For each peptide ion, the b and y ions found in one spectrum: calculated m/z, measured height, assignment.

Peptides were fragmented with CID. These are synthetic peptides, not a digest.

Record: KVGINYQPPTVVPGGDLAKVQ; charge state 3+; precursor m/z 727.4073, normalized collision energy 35
223.142 1.0 (y4++)
246.145 1.0 (y2)
374.240 2.0 (y3)
398.276 3.0 (b4)
442.745 53.0 (y9++)
445.277 4.0 (y4)
492.280 10.0 (y10++)
512.319 1.0 (b5)
558.361 3.0 (y5)
592.338 1.0 (y12++)
599.335 13.0 (b11++)
640.864 17.0 (y13++)
648.869 89.0 (b12++)
673.388 6.0 (y6)
675.382 8.0 (b6)
689.390 25.0 (y14++)
697.396 13.0 (b13++)
753.420 3.0 (y15++)
754.417 4.0 (b15++)
787.431 9.0 (y8)
803.441 19.0 (b7)
811.930 3.0 (b16++)
834.951 4.0 (y16++)
868.473 8.0 (b17++)
884.484 100.0 (y9)
891.973 4.0 (y17++)
900.494 9.0 (b8)
903.991 6.0 (b18++)
948.515 2.0 (y18++)
968.039 4.0 (b19++)
977.026 1.0 (y19++)
983.552 6.0 (y10)
997.547 3.0 (b9)
1017.573 14.0 (b20++)
1098.594 1.0 (b10)
1197.663 4.0 (b11)
1280.721 1.0 (y13)
1296.731 22.0 (b12)

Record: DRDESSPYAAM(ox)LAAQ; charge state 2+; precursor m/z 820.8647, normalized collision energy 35
272.135 2.4 (b2)
289.151 3.6 (y3)
387.162 2.4 (b3)
402.235 7.1 (y4)
475.696 2.4 (b8++)
516.205 9.5 (b4)
546.733 2.4 (b10++)
549.270 13.1 (y5)
603.237 22.6 (b5)
620.307 27.4 (y6)
676.793 27.4 (b12++)
690.269 69.0 (b6)
691.344 31.0 (y7)
712.312 82.1 (b13++)
747.830 100.0 (b14++)
763.351 7.1 (y14++)
787.322 8.3 (b7)
854.408 2.4 (y8)
950.385 31.0 (b8)
951.460 67.9 (y9)
1021.422 51.2 (b9)
1038.492 10.7 (y10)
1092.459 34.5 (b10)
1125.525 3.6 (y11)
1239.495 21.4 (b11)
1254.567 1.2 (y12)
1352.579 21.4 (b12)
1369.594 2.4 (y13)
1423.616 33.3 (b13)
1494.653 20.2 (b14)

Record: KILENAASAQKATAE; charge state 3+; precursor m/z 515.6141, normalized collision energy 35
148.060 4.0 (y1)
219.098 10.0 (y2)
320.145 4.0 (y3)
324.172 3.0 (y6++)
335.200 6.0 (b6++)
355.270 2.0 (b3)
359.690 7.0 (y7++)
370.719 11.0 (b7++)
391.182 6.0 (y4)
403.206 17.0 (y8++)
414.235 10.0 (b8++)
438.725 5.0 (y9++)
449.753 7.0 (b9++)
474.243 2.0 (y10++)
484.313 4.0 (b4)
519.277 2.0 (y5)
531.265 1.0 (y11++)
577.830 9.0 (b11++)
595.786 2.0 (y12++)
598.356 4.0 (b5)
613.349 24.0 (b12++)
647.336 27.0 (y6)
652.328 3.0 (y13++)
663.872 56.0 (b13++)
669.393 15.0 (b6)
699.391 100.0 (b14++)
708.870 4.0 (y14++)
718.373 8.0 (y7)
740.430 13.0 (b7)
805.405 17.0 (y8)
827.462 5.0 (b8)
898.499 2.0 (b9)
1026.558 1.0 (b10)

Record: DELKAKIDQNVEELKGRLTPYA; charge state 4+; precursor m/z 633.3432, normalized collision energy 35
229.134 1.0 (b6+++)
245.077 12.0 (b2)
253.118 2.0 (y2)
350.171 13.0 (y3)
358.161 5.0 (b3)
385.872 2.0 (b10+++)
399.740 2.0 (b7++)
451.219 9.0 (y4)
453.264 5.0 (y8++)
457.253 16.0 (b8++)
486.256 2.0 (b4)
504.923 2.0 (b13+++)
509.806 32.0 (y9++)
521.282 1.0 (b9++)
539.958 5.0 (y14+++)
542.618 1.0 (b14+++)
557.293 8.0 (b5)
564.303 3.0 (y5)
574.327 8.0 (y10++)
578.304 6.0 (b10++)
585.316 1.0 (b15+++)
604.323 100.0 (b16+++)
615.995 8.0 (y16+++)
656.357 4.0 (b17+++)
658.693 4.0 (y17+++)
682.372 21.0 (y18+++)
685.388 6.0 (b6)
688.383 9.0 (y12++)
692.359 5.0 (b12++)
694.051 5.0 (b18+++)
720.404 2.0 (y6)
725.071 39.0 (y19+++)
727.734 25.0 (b19+++)
745.404 11.0 (y13++)
756.881 33.0 (b13++)
760.085 7.0 (b20+++)
762.765 65.0 (y20+++)
777.425 20.0 (y7)
798.472 6.0 (b7)
805.780 11.0 (y21+++)
809.433 27.0 (y14++)
813.423 8.0 (b14++)
814.439 29.0 (b21+++)
866.947 11.0 (y15++)
877.470 2.0 (b15++)
905.520 6.0 (y8)
913.499 6.0 (b8)
923.489 6.0 (y16++)
987.536 2.0 (y17++)
1018.604 1.0 (y9)
1023.055 2.0 (y18++)
1155.600 2.0 (b10)